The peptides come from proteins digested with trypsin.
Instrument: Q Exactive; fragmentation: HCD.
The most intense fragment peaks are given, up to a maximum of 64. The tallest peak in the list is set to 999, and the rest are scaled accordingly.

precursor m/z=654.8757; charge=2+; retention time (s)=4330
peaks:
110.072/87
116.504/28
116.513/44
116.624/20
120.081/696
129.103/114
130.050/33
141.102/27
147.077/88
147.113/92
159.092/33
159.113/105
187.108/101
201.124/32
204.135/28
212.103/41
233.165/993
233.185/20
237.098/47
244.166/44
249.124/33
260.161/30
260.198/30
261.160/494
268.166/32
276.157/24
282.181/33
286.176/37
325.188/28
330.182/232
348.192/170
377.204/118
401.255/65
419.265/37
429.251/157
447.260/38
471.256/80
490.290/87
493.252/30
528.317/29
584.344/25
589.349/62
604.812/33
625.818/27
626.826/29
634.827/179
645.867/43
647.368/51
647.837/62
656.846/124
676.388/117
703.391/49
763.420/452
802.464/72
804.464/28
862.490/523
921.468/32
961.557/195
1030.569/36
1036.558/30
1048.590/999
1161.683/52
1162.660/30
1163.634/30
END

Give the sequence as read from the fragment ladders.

The uncharged mass of the precursor at m/z 654.8757 (2+) is 1307.737 Da.

For the y series, read from the C-terminus and start from water plus a proton (19.018):
y1 147.113: +128.095 = K
y2 276.157: +129.044 = E
y3 377.204: +101.047 = T
y4 490.290: +113.086 = L/I
y(n) 676.388: +186.098 = a gap consistent with W, or S + V
y(n) 763.420: +87.032 = S
y(n) 862.490: +99.070 = V
y(n) 961.557: +99.067 = V
y(n) 1048.590: +87.033 = S
y(n) 1161.683: +113.093 = L/I
Whole peptide (MH+) minus the last y ion: 147.06 = F

b ladder, read from the N-terminal end, beginning with a proton (1.007):
b2 261.160: +260.153 = a gap consistent with F + L/I
b3 348.192: +87.032 = S
b4 447.260: +99.068 = V

Putting the steps together: FLSVVS[186.098]LTEK. This is not a full sequence. Read L as L or I.

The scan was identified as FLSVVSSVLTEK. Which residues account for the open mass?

SV weighs 186.100, for the gap of 186.098.
Peptide mass: 1307.734 Da (calculated).

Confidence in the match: 0.99
Fragment matches: 1048.590 (y10) | 233.165 (a2) | 120.081 (F immonium) | 862.490 (y8) | 261.160 (b2) | 763.420 (y7) | 330.182 (b3-H2O) | 961.557 (y9) | 348.192 (b3) | 429.251 (b4-H2O) | 377.204 (y3) | 676.388 (y6) | 129.103 (y1-H2O) | 159.113 (internal SV-CO) | 187.108 (internal SV) | 147.113 (y1) | 490.290 (y4) | 1161.683 (y11) | 645.867 (precursor-H2O++) | 447.260 (b4) | 419.265 (a4) | 286.176 (internal SVV) | 201.124 (internal LS) | 268.166 (internal SVV-H2O) | 528.317 (b5-H2O) | 276.157 (y2)